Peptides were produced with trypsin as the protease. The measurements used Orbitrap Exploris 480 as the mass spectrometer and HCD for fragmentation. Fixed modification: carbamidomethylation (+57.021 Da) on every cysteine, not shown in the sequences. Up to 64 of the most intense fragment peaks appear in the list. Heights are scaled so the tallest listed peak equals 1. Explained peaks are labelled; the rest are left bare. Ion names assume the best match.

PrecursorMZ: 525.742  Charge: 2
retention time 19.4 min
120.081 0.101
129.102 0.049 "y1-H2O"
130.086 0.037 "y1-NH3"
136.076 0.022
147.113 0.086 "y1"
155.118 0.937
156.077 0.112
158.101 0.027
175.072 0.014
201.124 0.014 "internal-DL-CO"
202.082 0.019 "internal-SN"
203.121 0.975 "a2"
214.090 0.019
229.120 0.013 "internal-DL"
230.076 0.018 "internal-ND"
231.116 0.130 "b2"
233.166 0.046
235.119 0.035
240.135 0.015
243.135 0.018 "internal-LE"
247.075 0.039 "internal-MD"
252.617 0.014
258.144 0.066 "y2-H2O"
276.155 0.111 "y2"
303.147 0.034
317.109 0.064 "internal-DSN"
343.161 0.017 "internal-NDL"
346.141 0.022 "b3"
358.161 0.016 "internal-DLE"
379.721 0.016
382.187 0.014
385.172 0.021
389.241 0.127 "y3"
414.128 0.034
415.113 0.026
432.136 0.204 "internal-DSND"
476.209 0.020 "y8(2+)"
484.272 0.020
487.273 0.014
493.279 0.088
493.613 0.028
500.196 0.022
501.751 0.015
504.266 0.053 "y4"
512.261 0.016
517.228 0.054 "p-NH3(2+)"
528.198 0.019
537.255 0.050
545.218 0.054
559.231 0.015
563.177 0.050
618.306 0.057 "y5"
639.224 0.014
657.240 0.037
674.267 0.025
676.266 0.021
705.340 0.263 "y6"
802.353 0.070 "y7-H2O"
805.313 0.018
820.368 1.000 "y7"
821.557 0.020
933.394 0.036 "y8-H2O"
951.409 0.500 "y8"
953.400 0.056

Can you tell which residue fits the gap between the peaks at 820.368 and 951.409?
The spacing comes out at 131.041. That corresponds to methionine (M), residue mass 131.040.

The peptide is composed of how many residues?
A total of 9 residues.

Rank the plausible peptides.
#1 VMDSNDLEK (0.99)

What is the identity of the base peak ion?
At m/z 820.368 the ion is y7, which denotes the last 7 residues (DSNDLEK), charge 1+.

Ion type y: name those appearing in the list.
y1, y2, y3, y4, y5, y6, y7 and y8.

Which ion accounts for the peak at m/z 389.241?
The m/z 389.241 peak is y3, meaning the last 3 residues (LEK), charge 1+.

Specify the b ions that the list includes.
b2 and b3.